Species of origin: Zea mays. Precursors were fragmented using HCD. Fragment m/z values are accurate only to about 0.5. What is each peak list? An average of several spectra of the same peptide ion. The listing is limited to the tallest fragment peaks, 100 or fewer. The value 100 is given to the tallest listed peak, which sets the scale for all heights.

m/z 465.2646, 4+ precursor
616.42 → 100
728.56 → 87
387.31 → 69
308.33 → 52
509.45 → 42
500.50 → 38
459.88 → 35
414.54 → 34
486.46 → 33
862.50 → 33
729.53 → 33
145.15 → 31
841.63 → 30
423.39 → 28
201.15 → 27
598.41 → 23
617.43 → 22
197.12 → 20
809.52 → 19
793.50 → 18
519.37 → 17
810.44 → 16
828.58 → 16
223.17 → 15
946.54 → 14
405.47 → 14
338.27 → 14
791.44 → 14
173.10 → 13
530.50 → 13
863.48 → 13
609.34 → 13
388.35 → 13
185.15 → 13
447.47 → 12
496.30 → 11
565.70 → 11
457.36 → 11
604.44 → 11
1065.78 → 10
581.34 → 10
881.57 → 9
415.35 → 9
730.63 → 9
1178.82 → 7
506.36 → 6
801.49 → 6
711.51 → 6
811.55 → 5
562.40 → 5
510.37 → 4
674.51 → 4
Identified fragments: {"387.31": "y3", "308.33": "y5^2", "728.56": "y6", "841.63": "y7", "1065.78": "y9", "1178.82": "y10", "173.10": "b2", "793.50": "b7", "509.45": "b9^2", "565.70": "b10^2", "562.40": "b15^3", "598.41": "y5-NH3", "711.51": "y6-NH3", "862.50": "b8-H2O", "145.15": "a2", "500.50": "b9-H2O^2 or y4-H2O", "388.35": "y3+i", "729.53": "y6+i", "863.48": "b8-H2O+i"}
Match: ATQEHLISHILPMLVR (prob. 0.99)
Chemical formula: C83H140N24O22S | Monoisotopic mass: 1857.0295 Da